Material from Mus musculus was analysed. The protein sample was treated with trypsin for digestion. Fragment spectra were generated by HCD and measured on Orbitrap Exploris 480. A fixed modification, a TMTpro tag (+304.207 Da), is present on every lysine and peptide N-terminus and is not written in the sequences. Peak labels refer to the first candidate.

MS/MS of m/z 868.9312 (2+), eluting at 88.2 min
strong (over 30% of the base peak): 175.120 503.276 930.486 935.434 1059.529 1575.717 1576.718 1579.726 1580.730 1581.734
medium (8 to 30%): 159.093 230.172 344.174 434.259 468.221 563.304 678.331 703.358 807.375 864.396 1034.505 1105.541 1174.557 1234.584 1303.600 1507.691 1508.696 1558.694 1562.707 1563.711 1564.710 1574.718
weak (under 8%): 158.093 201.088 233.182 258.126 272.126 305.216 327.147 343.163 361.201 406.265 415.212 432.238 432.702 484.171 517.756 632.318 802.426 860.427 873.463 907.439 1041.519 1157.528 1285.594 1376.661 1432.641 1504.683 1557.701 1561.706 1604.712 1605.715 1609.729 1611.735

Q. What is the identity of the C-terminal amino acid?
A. R (arginine).

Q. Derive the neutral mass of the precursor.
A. 1735.848 Da, from (m/z − 1.00728) × 2.

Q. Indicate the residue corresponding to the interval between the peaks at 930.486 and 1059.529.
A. A difference of 129.043 is observed; it matches glutamate (E), residue mass 129.043.

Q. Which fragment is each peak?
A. 1059.529 y10; 503.276 y4; 175.120 y1; 935.434 b6; 930.486 y9; 1303.600 y12; 1174.557 y11; 678.331 b3; 434.259 b1; 1034.505 b7; 864.396 b5; 344.174 y2-17; 159.093 W immonium; 1234.584 b9; 703.358 y6; 563.304 b2; 1105.541 b8; 807.375 b4; 802.426 y7; 415.212 y3-17; 432.238 y3; 873.463 y8; 361.201 y2; 1376.661 b11; 632.318 y5; 305.216 cleaved tag; 907.439 a6; 158.093 y1-17; 201.088 internal-AE; 1157.528 y11-17; 406.265 a1; 1285.594 y12-18; 1041.519 y10-18; 272.126 internal-AEA; 343.163 internal-AEAA; 258.126 internal-AW

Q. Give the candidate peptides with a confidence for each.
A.
- EEDEGAVAEAAWR	99%

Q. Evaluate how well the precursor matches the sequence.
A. Calculated m/z 868.9242 implies an error of +8.1 ppm.

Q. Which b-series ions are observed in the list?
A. b1, b2, b3, b4, b5, b6, b7, b8, b9 and b11.

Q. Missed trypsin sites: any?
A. There are none.